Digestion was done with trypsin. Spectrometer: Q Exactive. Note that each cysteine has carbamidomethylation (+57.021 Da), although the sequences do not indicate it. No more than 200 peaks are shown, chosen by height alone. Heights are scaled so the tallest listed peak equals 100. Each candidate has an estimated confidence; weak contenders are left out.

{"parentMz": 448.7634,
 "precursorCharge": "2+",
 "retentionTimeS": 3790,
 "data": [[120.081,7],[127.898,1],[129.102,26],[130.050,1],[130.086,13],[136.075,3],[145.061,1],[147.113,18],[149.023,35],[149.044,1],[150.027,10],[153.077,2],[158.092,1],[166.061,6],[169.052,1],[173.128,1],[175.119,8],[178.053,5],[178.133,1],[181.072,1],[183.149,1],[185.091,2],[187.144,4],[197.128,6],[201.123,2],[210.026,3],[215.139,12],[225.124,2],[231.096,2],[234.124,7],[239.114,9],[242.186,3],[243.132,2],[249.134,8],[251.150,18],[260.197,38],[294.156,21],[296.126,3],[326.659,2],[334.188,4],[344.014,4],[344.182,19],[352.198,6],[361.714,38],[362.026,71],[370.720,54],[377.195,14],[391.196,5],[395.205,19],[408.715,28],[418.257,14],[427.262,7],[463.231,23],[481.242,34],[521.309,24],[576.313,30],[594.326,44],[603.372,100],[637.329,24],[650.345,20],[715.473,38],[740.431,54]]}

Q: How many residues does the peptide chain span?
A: 7 residues in total.

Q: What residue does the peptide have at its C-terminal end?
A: Lysine, symbol K.

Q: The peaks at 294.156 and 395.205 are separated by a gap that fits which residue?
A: Gap: 101.049 | Match: threonine (T) | Residue mass: 101.048

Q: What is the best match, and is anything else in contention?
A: (carb)-IHTLELK
Reliability: very likely, 90%

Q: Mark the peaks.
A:
mz,ion
129.102,a1
130.086,y1-NH3
147.113,y1
187.144,int TL-CO
197.128,int TL-H2O
215.139,int TL
225.124,int LE-H2O
239.114,int HT
242.186,y2-H2O
243.132,int LE
260.197,y2
294.156,b2
334.188,int HTL-H2O
344.182,int TLE
352.198,int HTL
361.714,y6-H2O++
370.720,y6++
377.195,b3-H2O
395.205,b3
481.242,int HTLE
603.372,y5
637.329,b5
740.431,y6